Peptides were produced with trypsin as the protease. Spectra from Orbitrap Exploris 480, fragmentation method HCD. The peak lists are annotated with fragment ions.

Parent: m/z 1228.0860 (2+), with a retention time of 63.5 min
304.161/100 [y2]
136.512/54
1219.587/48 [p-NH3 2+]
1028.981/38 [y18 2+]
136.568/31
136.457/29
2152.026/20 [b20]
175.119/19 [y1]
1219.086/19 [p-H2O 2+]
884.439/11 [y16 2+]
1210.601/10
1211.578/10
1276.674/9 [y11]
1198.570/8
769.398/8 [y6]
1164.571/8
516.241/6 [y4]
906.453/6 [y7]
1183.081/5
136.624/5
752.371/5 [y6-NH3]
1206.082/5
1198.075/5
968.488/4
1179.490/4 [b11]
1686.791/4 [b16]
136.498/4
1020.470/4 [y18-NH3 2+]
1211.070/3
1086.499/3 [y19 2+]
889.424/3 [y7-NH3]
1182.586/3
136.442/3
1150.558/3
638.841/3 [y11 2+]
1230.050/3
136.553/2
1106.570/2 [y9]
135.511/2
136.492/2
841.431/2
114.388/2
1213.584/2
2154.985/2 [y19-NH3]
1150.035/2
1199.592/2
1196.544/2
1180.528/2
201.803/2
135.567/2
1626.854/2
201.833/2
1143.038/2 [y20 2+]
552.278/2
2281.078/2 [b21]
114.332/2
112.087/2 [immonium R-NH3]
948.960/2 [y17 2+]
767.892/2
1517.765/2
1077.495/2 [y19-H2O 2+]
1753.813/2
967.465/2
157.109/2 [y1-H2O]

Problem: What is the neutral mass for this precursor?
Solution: 2454.157 Da, obtained as 2 × (m/z − 1.00728).

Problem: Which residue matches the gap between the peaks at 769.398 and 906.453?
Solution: The distance between the peaks is 137.055, which fits the residue mass of histidine (H), 137.059.

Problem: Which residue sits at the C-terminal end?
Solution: R, that is, arginine.

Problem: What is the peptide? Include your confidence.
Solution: VALDC(cam)ESFGAEGITVHPRPDER
P(correct): 99%

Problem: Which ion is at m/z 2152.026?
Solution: m/z 2152.026 is due to b20, that is, the first 20 residues (VALDCESFGAEGITVHPRPD), charge 1+.

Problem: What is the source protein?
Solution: Pyridoxine 5'-phosphate synthase (pdxJ, A0A6N2XH73, Bacteroides intestinalis), residues 53 to 74.

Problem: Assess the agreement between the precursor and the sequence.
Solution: The mass error is -0.9 ppm, as the calculated m/z is 1228.0872.

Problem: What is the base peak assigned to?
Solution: Peak at m/z 304.161, assigned y2: the last 2 residues (ER), charge 1+.